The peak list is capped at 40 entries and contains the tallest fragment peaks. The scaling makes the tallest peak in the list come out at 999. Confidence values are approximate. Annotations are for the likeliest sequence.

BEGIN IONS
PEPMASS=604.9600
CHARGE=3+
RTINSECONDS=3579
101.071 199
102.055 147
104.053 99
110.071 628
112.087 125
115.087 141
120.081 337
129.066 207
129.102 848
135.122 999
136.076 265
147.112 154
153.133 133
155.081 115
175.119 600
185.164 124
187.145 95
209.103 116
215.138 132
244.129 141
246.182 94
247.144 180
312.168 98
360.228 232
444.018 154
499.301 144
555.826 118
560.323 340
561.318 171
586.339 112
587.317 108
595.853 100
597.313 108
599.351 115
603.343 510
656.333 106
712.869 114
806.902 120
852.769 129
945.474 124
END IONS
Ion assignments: 175.12 y1 +R | 499.30 y4 +PIN | 586.34 y5 +S | 945.47 y9 | 656.33 y12++ +TQH | 712.87 y13++ +I | 806.90 y15++ +GM | 129.07 b2 +AG | 101.07 a2 | 104.05 Imm-M | 110.07 Imm-H | 112.09 Imm-R-NH3
Best candidate: AGAGMITQHSSNASPINR via the M+1 peak (highly likely)
Modified residues: none; Explained intensity: 29%; Backbone bonds with an ion: 8 of 17; Protein: SAFB-like transcription modulator (SLTM, Q9NWH9); Species: Homo sapiens; Observed mass: 1811.858 Da (M+1 peak); Residues the ladder does not order: A1-G2, G4-M5, T7-H9, S10-A13, P15-N17

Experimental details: Source organism: Homo sapiens. The proteins had been digested by trypsin. Fragmented using HCD.